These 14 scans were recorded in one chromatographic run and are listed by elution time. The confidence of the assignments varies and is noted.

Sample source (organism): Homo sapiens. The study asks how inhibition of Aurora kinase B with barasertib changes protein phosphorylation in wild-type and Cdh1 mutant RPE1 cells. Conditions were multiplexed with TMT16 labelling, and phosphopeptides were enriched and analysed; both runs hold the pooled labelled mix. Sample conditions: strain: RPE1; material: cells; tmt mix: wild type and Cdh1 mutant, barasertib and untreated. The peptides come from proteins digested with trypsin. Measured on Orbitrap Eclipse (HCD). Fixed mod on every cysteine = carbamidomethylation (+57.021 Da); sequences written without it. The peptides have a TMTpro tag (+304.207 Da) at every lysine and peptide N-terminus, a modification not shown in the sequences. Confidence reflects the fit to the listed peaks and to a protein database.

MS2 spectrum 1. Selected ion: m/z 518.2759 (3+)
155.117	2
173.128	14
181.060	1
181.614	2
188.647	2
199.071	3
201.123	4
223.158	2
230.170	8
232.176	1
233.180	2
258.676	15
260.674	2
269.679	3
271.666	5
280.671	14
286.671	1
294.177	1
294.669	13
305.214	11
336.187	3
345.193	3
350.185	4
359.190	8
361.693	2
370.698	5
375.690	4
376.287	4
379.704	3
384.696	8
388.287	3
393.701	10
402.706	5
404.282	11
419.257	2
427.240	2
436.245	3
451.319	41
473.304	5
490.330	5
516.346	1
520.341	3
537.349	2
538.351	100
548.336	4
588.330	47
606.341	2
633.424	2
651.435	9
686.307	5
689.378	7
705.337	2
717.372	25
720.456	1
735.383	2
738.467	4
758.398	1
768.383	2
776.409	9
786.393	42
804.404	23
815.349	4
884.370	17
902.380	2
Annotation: y1 +K at 451.319; y2 +S at 538.351; y2²⁺ at 269.679; y3 +L at 651.435; y4 +S at 738.467; b1 +V at 404.282; b3 +S[+79.9663]D at 686.307; b4 +E at 815.349; b5 +S at 902.380; y2-H2O at 520.341; y2-H2O²⁺ at 260.674; y3-H2O at 633.424; y4-H2O at 720.456; b2-H3PO4 at 473.304; b3-H3PO4 at 588.330; b4-H3PO4 at 717.372; b5-H3PO4 at 804.404; b5-H2O at 884.370; a1 at 376.287; int(SL-CO) at 173.128; int(SL) at 201.123; whole tag at 305.214
Peptide: VS[+79.9663]DESLSK, probability 99%
Elemental formula: C51[13C]14H112N11[15N]4O25P
Precursor mass error: +1.0 ppm
Source protein: Sodium-dependent phosphate transporter 2 (SLC20A2, Q08357)
Measured neutral mass: 1551.806 Da
Order taken from the database: S2-D3

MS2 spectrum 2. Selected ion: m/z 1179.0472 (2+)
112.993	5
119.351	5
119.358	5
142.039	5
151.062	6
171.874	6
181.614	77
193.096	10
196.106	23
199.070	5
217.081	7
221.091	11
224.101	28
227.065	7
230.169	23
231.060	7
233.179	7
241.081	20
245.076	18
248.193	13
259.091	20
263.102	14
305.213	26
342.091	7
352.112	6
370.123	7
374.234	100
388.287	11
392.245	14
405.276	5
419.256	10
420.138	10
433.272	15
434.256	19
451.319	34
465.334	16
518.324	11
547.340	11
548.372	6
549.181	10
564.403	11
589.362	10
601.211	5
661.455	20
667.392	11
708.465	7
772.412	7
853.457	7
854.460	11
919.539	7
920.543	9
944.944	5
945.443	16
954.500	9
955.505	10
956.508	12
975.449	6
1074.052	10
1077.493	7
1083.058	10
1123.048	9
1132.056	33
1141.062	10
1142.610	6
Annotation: y1 +K at 451.319; y3 +SE at 667.392; y5 +GE at 853.457; y6 +T at 954.500; whole tag at 305.213; y6+i at 955.505; y6+2i at 956.508
Peptide: S[+79.9663]PPCEDFSVTGESEK, probability 75%; or SPPCEDFS[+79.9663]VTGESEK, probability 10%
The doubt is over which residue is modified.
Source protein: Microtubule-associated protein 1A (MAP1A, P78559)
Measured neutral mass: 2356.080 Da

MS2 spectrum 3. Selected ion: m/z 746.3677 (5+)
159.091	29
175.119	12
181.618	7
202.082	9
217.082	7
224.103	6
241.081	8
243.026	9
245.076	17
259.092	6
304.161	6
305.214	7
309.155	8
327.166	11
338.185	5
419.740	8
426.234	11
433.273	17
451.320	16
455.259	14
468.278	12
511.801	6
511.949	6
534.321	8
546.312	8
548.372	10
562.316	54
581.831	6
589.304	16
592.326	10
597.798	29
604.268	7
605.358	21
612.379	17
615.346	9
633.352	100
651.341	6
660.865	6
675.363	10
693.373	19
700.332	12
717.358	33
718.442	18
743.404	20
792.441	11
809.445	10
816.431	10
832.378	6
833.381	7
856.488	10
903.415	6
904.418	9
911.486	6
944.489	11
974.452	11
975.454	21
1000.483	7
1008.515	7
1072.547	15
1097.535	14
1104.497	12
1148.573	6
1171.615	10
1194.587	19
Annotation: y1 +R at 175.119; y5 at 589.304; y6 +Q at 717.358; y7 +V at 816.431; y8 +Q at 944.489; y9 +Q at 1072.547; y10 +V at 1171.615; b3 +ASE at 592.326; b4 +T at 693.373; b5 +V at 792.441; b7 +SE at 1008.515; y6-NH3 at 700.332; b4-H2O at 675.363; b9-H3PO4 at 1148.573; int(PTQ-H2O) at 309.155; int(PTQ) at 327.166; int(VPTQ) at 426.234; int(QVVQ) at 455.259; whole tag at 305.214
Peptide: ASETVSEAS[+79.9663]PGSTASQTGVPTQVVQQVQGTQQR, probability 70%
Measured neutral mass: 3726.802 Da

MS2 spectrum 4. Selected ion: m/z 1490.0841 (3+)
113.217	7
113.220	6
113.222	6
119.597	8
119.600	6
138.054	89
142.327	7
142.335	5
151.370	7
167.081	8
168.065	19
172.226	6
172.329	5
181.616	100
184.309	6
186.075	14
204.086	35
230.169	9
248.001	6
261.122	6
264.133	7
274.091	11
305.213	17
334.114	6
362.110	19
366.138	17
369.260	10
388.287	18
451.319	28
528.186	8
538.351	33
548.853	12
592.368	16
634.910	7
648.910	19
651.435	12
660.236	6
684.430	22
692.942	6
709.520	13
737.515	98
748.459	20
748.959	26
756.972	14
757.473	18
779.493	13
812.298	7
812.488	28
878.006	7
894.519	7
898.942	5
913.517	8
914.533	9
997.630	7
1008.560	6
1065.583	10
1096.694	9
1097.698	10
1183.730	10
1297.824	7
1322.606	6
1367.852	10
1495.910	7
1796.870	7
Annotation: y1 +K at 451.319; y2 +S at 538.351; y3 +L at 651.435; y4 +Q at 779.493; y5 +D at 894.519; y6 +N at 1008.560; y7 +G at 1065.583; b1 +K at 737.515; b1²⁺ at 369.260; b3 +PY at 997.630; b4 +V at 1096.694; b4²⁺ at 548.853; b5 +S at 1183.730; b5²⁺ at 592.368; b6²⁺ +L at 648.910; b7 +A at 1367.852; b7²⁺ at 684.430; b8 +Q at 1495.910; b8²⁺ at 748.459; b9²⁺ +Q at 812.488; b10²⁺ +M at 878.006; b11²⁺ +A at 913.517; a1 at 709.520; int(PY) at 261.122; int(PPS[+79.9663]) at 362.110; int(PPS[+79.9663]PSN) at 660.236; whole tag at 305.213; b8²⁺+i at 748.959; b4+i at 1097.698
Peptide: KPYVSLAQQMAPPS[+79.9663]PSNSTPNSSSGSNGNDQLSK, probability 30%; or KPYVSLAQQMAPPSPSNST[+79.9663]PNSSSGSNGNDQLSK, probability 15%; or KPYVSLAQQMAPPSPSNSTPNSS[+79.9663]SGSNGNDQLSK, probability 10%; or KPYVSLAQQMAPPSPSNS[+79.9663]TPNSSSGSNGNDQLSK, probability 10%
The doubt is over which residue is modified.
Measured neutral mass: 4467.230 Da

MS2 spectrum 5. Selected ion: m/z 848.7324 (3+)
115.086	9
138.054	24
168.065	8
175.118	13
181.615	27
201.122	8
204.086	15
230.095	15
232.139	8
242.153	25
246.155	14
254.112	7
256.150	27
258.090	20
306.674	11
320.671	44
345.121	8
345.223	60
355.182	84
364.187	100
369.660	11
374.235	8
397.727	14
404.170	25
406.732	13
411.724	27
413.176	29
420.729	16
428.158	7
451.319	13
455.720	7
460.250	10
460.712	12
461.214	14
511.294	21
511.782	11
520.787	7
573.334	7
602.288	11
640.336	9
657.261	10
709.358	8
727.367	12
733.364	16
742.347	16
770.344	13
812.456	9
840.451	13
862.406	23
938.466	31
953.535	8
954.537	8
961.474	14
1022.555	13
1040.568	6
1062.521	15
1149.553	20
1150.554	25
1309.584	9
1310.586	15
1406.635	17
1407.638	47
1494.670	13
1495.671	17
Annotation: y1 +R at 175.118; y2 +G at 232.139; y3 +L at 345.223; y4 +D at 460.250; y5 +L at 573.334; y6 +C at 733.364; y7 +E at 862.406; y8 +V at 961.474; y9 +T at 1062.521; y10 +S at 1149.553; y11 +C at 1309.584; y12 +P at 1406.635; b3²⁺ +S[+79.9663]HE at 369.660; b4²⁺ +S at 413.176; b2-H3PO4 at 511.294; b2-H3PO4²⁺ at 256.150; b3-H3PO4 at 640.336; b3-H3PO4²⁺ at 320.671; b4-H3PO4 at 727.367; b4-H3PO4²⁺ at 364.187; b4-H2O²⁺ at 404.170; b5-H3PO4 at 840.451; b5-H3PO4²⁺ at 420.729; b5-H2O²⁺ at 460.712; b6-H3PO4 at 953.535; b7-H3PO4 at 1040.568; b7-H3PO4²⁺ at 520.787; int(SL) at 201.122; int(PC-CO) at 230.095; int(PC) at 258.090; int(SPC) at 345.121; b5-H2O²⁺+i at 461.214; b6-H3PO4+i at 954.537; y10+i at 1150.554
Peptide: S[+79.9663]HESLLSPCSTVECLDLGR, probability 99%
Elemental formula: C96[13C]7H172N27[15N]2O39PS2
Precursor mass error: +1.3 ppm
Source protein: Ras GTPase-activating protein nGAP (RASAL2, Q9UJF2)
Measured neutral mass: 2543.175 Da
Order taken from the database: S1-E3, L5-S7

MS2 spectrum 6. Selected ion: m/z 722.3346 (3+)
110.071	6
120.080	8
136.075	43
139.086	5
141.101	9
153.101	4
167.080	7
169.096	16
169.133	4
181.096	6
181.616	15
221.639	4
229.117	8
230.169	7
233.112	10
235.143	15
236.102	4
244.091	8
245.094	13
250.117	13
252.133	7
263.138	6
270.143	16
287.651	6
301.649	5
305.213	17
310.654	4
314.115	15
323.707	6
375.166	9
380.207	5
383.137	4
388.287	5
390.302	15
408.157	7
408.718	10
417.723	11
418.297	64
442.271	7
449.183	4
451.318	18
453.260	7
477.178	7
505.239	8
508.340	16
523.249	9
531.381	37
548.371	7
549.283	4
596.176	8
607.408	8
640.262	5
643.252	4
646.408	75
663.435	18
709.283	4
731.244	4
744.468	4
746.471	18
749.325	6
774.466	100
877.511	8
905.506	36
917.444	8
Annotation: y2 +VD at 233.112; y5 +PM[+15.9949]Y at 640.262; b1 +I at 418.297; b2 +L at 531.381; b3 +D at 646.408; b4 +Q at 774.466; b5 +M at 905.506; y6-H2O at 709.283; a1 at 390.302; a4 at 746.471; a5 at 877.511; int(PA-CO) at 141.101; int(PA) at 169.096; int(LD) at 229.117; int(YV-CO) at 235.143; int(DQ) at 244.091; int(PM[+15.9949]) at 245.094; int(YV) at 263.138; int(PM[+15.9949]Y) at 408.157; immonium Y at 136.075; whole tag at 305.213
Peptide: ILDQMPAT[+79.9663]PSSPM[+15.9949]YVD, probability 45%; or ILDQMPATPSS[+79.9663]PM[+15.9949]YVD, probability 40%; or ILDQMPATPS[+79.9663]SPM[+15.9949]YVD, probability 5%
The doubt is over which residue is modified.
Source protein: Dual specificity mitogen-activated protein kinase kinase 4 (MAP2K4, P45985)
Measured neutral mass: 2163.982 Da

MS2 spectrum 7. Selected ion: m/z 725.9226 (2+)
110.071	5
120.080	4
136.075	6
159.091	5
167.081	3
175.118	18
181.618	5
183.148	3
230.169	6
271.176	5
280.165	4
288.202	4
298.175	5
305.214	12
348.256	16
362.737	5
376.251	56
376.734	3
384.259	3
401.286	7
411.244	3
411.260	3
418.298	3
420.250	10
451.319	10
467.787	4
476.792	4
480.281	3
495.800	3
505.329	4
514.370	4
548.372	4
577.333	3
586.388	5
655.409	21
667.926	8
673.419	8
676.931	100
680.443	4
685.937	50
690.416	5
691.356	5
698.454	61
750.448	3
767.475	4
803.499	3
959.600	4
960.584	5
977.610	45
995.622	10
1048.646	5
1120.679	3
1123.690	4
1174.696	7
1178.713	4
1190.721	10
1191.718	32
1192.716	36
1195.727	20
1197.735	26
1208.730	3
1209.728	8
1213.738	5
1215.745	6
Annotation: y1 +R at 175.118; y2 +I at 288.202; y3 +L at 401.286; y4 +L at 514.370; y6 +PS at 698.454; b1 +A at 376.251; b3 +PL at 586.388; y2-NH3 at 271.176; y3-NH3 at 384.259; y6-H2O at 680.443; y7-H3PO4 at 767.475; y9-H3PO4 at 977.610; b4-H3PO4 at 655.409; a1 at 348.256; precursor-H3PO4²⁺ at 676.931; int(PSL-H2O) at 280.165; int(PSL) at 298.175; int(PSLL) at 411.260; whole tag at 305.214
Peptide: APLS[+79.9663]PSLLIR, probability 99%
Elemental formula: C57[13C]7H113N14[15N]2O19P
Precursor mass error: +1.7 ppm
Source protein: Protein phosphatase 1 regulatory subunit 15A (PPP1R15A, O75807)
Measured neutral mass: 1449.831 Da
Order taken from the database: P2-L3, P5-S6

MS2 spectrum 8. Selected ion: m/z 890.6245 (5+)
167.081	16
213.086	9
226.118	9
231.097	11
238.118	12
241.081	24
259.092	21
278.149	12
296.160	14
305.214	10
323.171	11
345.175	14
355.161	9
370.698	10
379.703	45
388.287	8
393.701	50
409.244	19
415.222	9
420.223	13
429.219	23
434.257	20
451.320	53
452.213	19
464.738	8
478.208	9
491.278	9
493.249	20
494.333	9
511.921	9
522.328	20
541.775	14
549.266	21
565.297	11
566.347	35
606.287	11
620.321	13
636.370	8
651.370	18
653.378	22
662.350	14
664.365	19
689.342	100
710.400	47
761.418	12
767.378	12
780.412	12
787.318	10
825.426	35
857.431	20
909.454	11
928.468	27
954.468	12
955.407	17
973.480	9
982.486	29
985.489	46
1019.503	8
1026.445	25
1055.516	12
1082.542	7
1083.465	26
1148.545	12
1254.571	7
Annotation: y1 +K at 451.320; y2 +D at 566.347; y3 +S at 653.378; y4 +G at 710.400; y5 +D at 825.426; y6 +E at 954.468; y7 +T at 1055.516; y15²⁺ at 982.486; b1 +E at 434.257; b2 +G at 491.278; b3 +E at 620.321; b4 +S[+79.9663] at 787.318; b6 +PA at 955.407; b7 +A at 1026.445; b8 +G at 1083.465; y15-H2O²⁺ at 973.480; b4-H3PO4 at 689.342; b6-H3PO4 at 857.431; b7-H3PO4 at 928.468; b8-H3PO4 at 985.489; b9-H3PO4 at 1082.542; int(ET-H2O) at 213.086; int(PQ) at 226.118; int(ET) at 231.097; int(EE-H2O) at 241.081; int(EE) at 259.092; int(PPT-H2O) at 278.149; int(PPT) at 296.160; int(PPQ) at 323.171; int(PQE) at 355.161; int(PPTL) at 409.244; int(PPPQ) at 420.223; int(PPQE) at 452.213; int(PPTLL) at 522.328; int(PPPQE) at 549.266; int(PPQEL) at 565.297; int(PPTLLE) at 651.370; int(PPPQEL) at 662.350; int(PPQELV) at 664.365; whole tag at 305.214
Peptide: EGES[+79.9663]PAAGPPPQELVEEEPSAPPTLLEEETEDGSDK, probability 90%
Elemental formula: C175[13C]14H297N40[15N]4O76P
Precursor mass error: +1.0 ppm
Source protein: Proline-, glutamic acid- and leucine-rich protein 1 (PELP1, Q8IZL8)
Measured neutral mass: 4448.086 Da
Order taken from the database: P5-A6, P9-A21, P22-E29

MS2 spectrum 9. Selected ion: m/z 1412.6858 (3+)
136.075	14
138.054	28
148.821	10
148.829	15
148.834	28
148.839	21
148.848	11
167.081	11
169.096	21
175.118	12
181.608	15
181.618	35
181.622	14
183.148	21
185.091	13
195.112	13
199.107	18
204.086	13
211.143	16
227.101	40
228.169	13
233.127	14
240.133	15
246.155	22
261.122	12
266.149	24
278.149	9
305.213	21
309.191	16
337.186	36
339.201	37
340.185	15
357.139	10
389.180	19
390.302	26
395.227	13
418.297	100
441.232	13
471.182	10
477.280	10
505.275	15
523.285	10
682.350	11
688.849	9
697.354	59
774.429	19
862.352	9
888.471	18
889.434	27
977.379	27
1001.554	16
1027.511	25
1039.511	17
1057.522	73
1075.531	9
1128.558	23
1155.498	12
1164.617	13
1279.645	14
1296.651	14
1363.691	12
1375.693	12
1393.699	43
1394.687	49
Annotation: y1 +R at 175.118; y2 +A at 246.155; y11 at 1155.498; b1 +L at 418.297; b5 at 774.429; b6 +N at 888.471; b7 +L at 1001.554; b8 +Y at 1164.617; b9 +D at 1279.645; y9-H3PO4 at 889.434; y11-H3PO4 at 1057.522; y12-H3PO4 at 1128.558; y14-H3PO4 at 1296.651; y15-H3PO4 at 1393.699; y15-H3PO4²⁺ at 697.354; a1 at 390.302; int(PS-H2O) at 167.081; int(PA) at 169.096; int(PL-CO) at 183.148; int(PS) at 185.091; int(PP) at 195.112; int(TP) at 199.107; int(PL) at 211.143; int(PE) at 227.101; int(PY-CO) at 233.127; int(PAA) at 240.133; int(PY) at 261.122; int(PPA) at 266.149; int(PPAA) at 337.186; int(PLQ) at 339.201; int(PEI) at 340.185; int(PGSD) at 357.139; int(PYQ) at 389.180; int(PSPL) at 395.227; int(PEIT) at 441.232; int(PGSDN) at 471.182; int(PPAAPA) at 505.275; int(PSPLQ) at 523.285; immonium Y at 136.075; whole tag at 305.213
Peptide: LPGSDNLYDDPYQPEITPSPLQPPAAPAPTS[+79.9663]TTSSAR, probability 25%; or LPGSDNLYDDPYQPEITPSPLQPPAAPAPTSTTSS[+79.9663]AR, probability 20%; or LPGSDNLYDDPYQPEITPSPLQPPAAPAPTST[+79.9663]TSSAR, probability 10%; or LPGSDNLYDDPYQPEITPSPLQPPAAPAPT[+79.9663]STTSSAR, probability 10%
The doubt is over which residue is modified.
Measured neutral mass: 4235.036 Da

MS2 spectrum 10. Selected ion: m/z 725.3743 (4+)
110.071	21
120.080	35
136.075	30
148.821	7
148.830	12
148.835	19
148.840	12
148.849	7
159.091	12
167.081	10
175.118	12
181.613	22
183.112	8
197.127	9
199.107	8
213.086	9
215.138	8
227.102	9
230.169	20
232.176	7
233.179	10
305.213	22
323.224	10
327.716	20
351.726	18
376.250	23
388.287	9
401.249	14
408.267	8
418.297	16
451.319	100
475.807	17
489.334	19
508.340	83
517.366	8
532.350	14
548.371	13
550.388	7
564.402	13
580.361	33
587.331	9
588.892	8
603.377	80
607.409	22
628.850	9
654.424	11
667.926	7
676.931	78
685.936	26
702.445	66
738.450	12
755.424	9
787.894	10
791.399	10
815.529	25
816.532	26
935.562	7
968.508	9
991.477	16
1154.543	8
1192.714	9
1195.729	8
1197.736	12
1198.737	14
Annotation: y1 +K at 451.319; y2 +G at 508.340; y3 +V at 607.409; y4 +M at 738.450; b1 +A at 376.250; b2 +I at 489.334; b3 +N at 603.377; b4 +V at 702.445; b5 +L at 815.529; immonium H at 110.071; immonium W at 159.091; whole tag at 305.213; b5+i at 816.532
Peptide: AINVLLEGNPDTHS[+79.9663]WEMVGK, probability 55%; or AINVLLEGNPDT[+79.9663]HSWEMVGK, probability 35%
The doubt is over which residue is modified.
Source protein: Ubiquitin-associated protein 2-like (UBAP2L, Q14157)
Measured neutral mass: 2897.468 Da

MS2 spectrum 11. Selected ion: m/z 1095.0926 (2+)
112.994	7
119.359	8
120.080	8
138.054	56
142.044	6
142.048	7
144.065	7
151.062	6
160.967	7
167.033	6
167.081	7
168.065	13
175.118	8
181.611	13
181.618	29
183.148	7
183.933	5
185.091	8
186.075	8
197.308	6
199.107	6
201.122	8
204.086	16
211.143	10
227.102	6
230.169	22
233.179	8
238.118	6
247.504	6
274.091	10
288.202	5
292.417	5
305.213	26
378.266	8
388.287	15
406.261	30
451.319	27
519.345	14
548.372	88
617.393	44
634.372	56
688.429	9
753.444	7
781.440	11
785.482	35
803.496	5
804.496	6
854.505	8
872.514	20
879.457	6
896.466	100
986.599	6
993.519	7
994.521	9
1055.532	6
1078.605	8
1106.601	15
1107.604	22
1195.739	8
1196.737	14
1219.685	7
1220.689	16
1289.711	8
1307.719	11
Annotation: y1 +K at 451.319; y2 +P at 548.372; b1 +T at 406.261; b2 +L at 519.345; b3 +D at 634.372; b4 +F at 781.440; b5 +D at 896.466; b6 +P at 993.519; b7 +L at 1106.601; b8 +L at 1219.685; y3-H3PO4 at 617.393; y4-H3PO4 at 688.429; y5-H3PO4 at 785.482; y6-H3PO4 at 872.514; y9-H3PO4 at 1195.739; a1 at 378.266; a4 at 753.444; a7 at 1078.605; int(SP-H2O) at 167.081; int(PL-CO) at 183.148; int(SP) at 185.091; int(LS) at 201.122; int(PL) at 211.143; immonium F at 120.080; whole tag at 305.213
Peptide: TLDFDPLLSPAS[+79.9663]PK, probability 98%
Elemental formula: C85[13C]14H160N17[15N]4O31P
Precursor mass error: +1.3 ppm
Source protein: Akirin-2 (AKIRIN2, Q53H80)
Measured neutral mass: 2188.171 Da
Order taken from the database: S9-S12

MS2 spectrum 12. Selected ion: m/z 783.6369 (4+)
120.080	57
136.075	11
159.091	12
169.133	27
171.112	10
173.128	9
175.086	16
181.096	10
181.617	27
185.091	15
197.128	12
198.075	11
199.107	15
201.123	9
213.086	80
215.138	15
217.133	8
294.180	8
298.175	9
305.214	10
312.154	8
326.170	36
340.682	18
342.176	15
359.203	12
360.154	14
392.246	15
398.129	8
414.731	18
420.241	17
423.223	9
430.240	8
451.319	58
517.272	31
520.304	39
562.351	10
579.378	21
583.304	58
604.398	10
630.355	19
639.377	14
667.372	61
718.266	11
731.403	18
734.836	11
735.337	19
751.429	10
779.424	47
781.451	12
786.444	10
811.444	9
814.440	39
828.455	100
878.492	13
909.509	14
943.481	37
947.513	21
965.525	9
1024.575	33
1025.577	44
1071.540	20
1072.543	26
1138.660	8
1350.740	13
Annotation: y3 +PSR at 359.203; y4 +A at 430.240; y5 +S at 517.272; y6 +I at 630.355; y7 +T at 731.403; y8 +P at 828.455; y8²⁺ at 414.731; y10 +PV at 1024.575; b1 +S at 392.246; b2 +Q at 520.304; b3 +F at 667.372; b4 +F at 814.440; b5 +E at 943.481; b6 +Q at 1071.540; y3-NH3 at 342.176; y9-H2O at 909.509; a3 at 639.377; a4 at 786.444; int(VP-CO) at 169.133; int(PT-CO) at 171.112; int(IS-CO) at 173.128; int(PT-H2O) at 181.096; int(PS) at 185.091; int(VP) at 197.128; int(PT) at 199.107; int(IS) at 201.123; int(PD) at 213.086; int(TI) at 215.138; int(PVP) at 294.180; int(VPT) at 298.175; int(VPD) at 312.154; int(PDL) at 326.170; int(PDLP) at 423.223; immonium F at 120.080; whole tag at 305.214; b6+i at 1072.543
Peptide: SQFFEQGS[+79.9663]SDSVVPDLPVPTISAPSR, probability 40%; or SQFFEQGSSDS[+79.9663]VVPDLPVPTISAPSR, probability 30%; or SQFFEQGSS[+79.9663]DSVVPDLPVPTISAPSR, probability 30%
The doubt is over which residue is modified.
Source protein: LIM domain only protein 7 (LMO7, Q8WWI1)
Measured neutral mass: 3130.518 Da

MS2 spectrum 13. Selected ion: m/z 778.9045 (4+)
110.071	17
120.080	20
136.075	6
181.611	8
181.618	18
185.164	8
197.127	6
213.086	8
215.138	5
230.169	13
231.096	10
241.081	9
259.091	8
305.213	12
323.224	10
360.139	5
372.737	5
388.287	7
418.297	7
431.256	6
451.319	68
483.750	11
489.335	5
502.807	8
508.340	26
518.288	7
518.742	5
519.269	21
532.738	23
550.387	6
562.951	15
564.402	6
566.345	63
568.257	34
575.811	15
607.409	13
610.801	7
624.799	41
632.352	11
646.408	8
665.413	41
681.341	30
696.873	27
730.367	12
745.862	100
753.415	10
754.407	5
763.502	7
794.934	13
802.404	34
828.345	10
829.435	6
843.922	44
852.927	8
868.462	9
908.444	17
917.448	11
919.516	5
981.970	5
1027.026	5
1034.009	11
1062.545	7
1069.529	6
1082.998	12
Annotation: y1 +K at 451.319; y2 +D at 566.345; y3 +V at 665.413; b5 at 828.345; b7²⁺ +VH at 532.738; b8²⁺ +A at 568.257; b9²⁺ +L at 624.799; b10²⁺ +L at 681.341; b11²⁺ +E at 745.862; b12²⁺ +I at 802.404; b13²⁺ +T at 852.927; b14²⁺ +E at 917.448; b15²⁺ +E at 981.970; b17²⁺ +SD at 1082.998; b2-H2O at 431.256; b3-H3PO4 at 518.288; b5-H3PO4 at 730.367; b6-H3PO4 at 829.435; b7-H3PO4²⁺ at 483.750; b8-H3PO4²⁺ at 519.269; b9-H3PO4²⁺ at 575.811; b10-H3PO4²⁺ at 632.352; b11-H3PO4²⁺ at 696.873; b12-H3PO4²⁺ at 753.415; b13-H2O²⁺ at 843.922; b14-H3PO4²⁺ at 868.462; b14-H2O²⁺ at 908.444; b17-H3PO4²⁺ at 1034.009; b18-H3PO4²⁺ at 1069.529; precursor-H3PO4⁴⁺ at 754.407; int(IT-H2O) at 197.127; int(PD) at 213.086; int(IT) at 215.138; int(TE) at 231.096; int(EE-H2O) at 241.081; int(EE) at 259.091; int(TEE) at 360.139; immonium H at 110.071; whole tag at 305.213
Peptide: GSS[+79.9663]PDVHALLEITEESDAVLVDK, probability 60%; or GS[+79.9663]SPDVHALLEITEESDAVLVDK, probability 35%
The doubt is over which residue is modified.
Source protein: Caveolae-associated protein 1 (CAVIN1, Q6NZI2)
Measured neutral mass: 3111.589 Da

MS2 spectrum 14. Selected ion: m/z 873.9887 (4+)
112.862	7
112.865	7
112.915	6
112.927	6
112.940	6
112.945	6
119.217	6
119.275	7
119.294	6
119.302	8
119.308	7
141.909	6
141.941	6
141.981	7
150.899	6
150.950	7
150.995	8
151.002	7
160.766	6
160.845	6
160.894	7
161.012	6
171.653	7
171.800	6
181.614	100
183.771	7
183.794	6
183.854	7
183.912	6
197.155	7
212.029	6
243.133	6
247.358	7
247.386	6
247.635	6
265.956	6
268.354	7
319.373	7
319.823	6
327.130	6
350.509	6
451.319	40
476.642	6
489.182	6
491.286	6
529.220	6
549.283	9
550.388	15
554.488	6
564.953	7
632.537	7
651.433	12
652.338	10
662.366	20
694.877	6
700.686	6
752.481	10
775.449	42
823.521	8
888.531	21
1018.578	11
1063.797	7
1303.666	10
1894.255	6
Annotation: y1 +K at 451.319; y2 +V at 550.388; y3 +T at 651.433; y4 +T at 752.481; y5 +A at 823.521; b2 +DE at 549.283; b3 +L at 662.366; b4 +I at 775.449; b5 +L at 888.531; b9 at 1303.666
Peptide: DELILEGNDIELVSNSAALIQQATTVK, probability 90%
Elemental formula: C140[13C]14H260N34[15N]4O52
Precursor mass error: +1.1 ppm
Source protein: Large ribosomal subunit protein uL6 (RPL9, P32969)
Measured neutral mass: 3491.926 Da
Order taken from the database: D1-E2, E6-D9, I10-Q22